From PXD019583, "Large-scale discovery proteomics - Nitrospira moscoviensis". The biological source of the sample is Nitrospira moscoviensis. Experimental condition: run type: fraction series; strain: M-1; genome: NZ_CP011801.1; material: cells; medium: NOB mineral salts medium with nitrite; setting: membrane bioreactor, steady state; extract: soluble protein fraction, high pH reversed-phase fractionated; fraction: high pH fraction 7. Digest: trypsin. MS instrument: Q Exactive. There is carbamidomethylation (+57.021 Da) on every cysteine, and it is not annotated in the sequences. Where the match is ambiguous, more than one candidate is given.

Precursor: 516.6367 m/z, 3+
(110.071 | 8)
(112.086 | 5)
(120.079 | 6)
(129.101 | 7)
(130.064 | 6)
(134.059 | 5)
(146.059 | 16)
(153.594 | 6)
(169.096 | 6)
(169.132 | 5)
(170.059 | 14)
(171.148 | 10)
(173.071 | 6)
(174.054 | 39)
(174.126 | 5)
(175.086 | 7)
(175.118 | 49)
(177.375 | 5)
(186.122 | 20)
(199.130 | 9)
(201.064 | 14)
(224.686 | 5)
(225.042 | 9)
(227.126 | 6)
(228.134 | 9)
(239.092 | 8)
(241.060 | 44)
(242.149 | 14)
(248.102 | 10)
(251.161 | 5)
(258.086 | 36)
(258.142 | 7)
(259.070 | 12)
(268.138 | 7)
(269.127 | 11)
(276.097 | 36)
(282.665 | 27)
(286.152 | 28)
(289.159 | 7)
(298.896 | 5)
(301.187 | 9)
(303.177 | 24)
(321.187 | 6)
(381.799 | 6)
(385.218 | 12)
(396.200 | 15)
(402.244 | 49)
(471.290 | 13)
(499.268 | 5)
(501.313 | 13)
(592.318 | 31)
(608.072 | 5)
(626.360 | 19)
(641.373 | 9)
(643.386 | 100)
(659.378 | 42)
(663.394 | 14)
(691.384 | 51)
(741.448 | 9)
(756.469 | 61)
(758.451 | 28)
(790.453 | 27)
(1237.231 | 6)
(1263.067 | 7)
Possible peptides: {"[Gln->pyro-Glu]-QRQPVVVVGTVLNR": "very strong, 99%"}
Modified residues: cyclisation to pyroglutamate on the N-terminus
Calculated monoisotopic mass: 1546.8944 Da
Bond coverage: 10 of 13
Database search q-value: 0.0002
Organism: Nitrospira moscoviensis
What each peak is: imm R-NH3 112.086, y1 175.118, y4(2+) 251.161, int(VGT) 258.142, b2 268.138, y2 289.159, y6-H2O(2+) 321.187, y3-NH3 385.218, b3 396.200, y3 402.244, y4 501.313, b5 592.318, y6-H2O 641.373, y6 659.378, a6 663.394, b6 691.384, y7 758.451, b7 790.453